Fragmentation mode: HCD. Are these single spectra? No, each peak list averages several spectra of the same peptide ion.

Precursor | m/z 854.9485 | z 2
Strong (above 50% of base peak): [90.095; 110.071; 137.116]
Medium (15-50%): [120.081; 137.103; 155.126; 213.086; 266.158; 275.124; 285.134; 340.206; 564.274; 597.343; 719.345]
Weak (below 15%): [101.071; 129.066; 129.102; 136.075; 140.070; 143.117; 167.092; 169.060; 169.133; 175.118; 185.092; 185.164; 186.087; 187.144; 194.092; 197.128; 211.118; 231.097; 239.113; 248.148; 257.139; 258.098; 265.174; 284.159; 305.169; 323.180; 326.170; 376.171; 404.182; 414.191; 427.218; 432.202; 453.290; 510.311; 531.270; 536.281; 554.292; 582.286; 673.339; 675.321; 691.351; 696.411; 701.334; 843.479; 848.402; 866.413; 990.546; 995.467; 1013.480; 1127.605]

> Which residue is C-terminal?
Lysine, i.e. K.

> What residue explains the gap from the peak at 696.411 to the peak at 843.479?
The interval measures 147.068 and matches phenylalanine (F), residue mass 147.068.

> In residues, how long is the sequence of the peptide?
Residues: 15.

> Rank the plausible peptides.
1. ETITHHFFVSGIGQK(+8.01) (prob. 99%)

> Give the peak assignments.
155.126: y1
340.206: y3
453.290: y4
510.311: y5
597.343: y6
696.411: y7
843.479: y8
990.546: y9
1127.605: y10
231.097: b2
582.286: b5
719.345: b6
866.413: b7
1013.480: b8
137.116: y1-H2O
265.174: y2-H2O
266.158: y2-NH3
323.180: y3-NH3
213.086: b2-H2O
326.170: b3-H2O
427.218: b4-H2O
564.274: b5-H2O
701.334: b6-H2O
848.402: b7-H2O
995.467: b8-H2O
554.292: a5
691.351: a6
186.087: internal-GQ
211.118: internal-TH-CO
239.113: internal-TH
257.139: internal-HF-CO
275.124: internal-HH
285.134: internal-HF
376.171: internal-THH
432.202: internal-HFF
531.270: internal-HFFV
101.071: Q immonium
110.071: H immonium
120.081: F immonium

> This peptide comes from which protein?
Prophage lipoprotein Bor homolog (borD, P77330), residues 35 to 49.